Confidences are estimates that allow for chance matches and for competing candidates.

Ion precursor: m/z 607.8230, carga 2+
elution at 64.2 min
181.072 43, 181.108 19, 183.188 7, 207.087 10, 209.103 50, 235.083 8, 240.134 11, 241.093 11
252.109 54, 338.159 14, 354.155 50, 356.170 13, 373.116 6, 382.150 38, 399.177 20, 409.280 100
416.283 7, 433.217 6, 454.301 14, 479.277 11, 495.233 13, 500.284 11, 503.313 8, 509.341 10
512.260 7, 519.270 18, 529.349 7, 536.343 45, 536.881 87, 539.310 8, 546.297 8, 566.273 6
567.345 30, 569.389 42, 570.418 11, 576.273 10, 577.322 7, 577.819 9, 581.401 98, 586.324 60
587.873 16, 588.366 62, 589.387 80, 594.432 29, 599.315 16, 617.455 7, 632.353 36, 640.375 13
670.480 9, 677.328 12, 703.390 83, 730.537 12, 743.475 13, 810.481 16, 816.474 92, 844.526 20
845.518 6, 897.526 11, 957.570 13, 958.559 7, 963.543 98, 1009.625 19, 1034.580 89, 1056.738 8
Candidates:
  (+43.01)-HAFLALC(+57.02)ALR, probability 90%
Molecular formula: C54H87N17O13S
Calculated monoisotopic mass: 1213.6390 Da
Protein: Serine/threonine-protein phosphatase 4 regulatory subunit 3A (PPP4R3A, Q6IN85)
Residues: 548-557
Species: Homo sapiens
Precursor neutral mass: 1213.631 Da
Annotated peaks: 963.543 y8 | 816.474 y7 | 1034.580 y9 | 703.390 y6 | 252.109 b2 | 181.072 b1 | 632.353 y5 | 399.177 b3 | 519.270 y4 | 599.315 prec-NH3 2+ | 512.260 b4

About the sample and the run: The sample was sourced from Homo sapiens. Conditions of this sample: strain: BT-474; material: cultured breast cancer cells; extract: full proteome, hydrophilic strong anion exchange fractionation; fraction: 2. Proteolysis: trypsin. How were the ions fragmented? By HCD.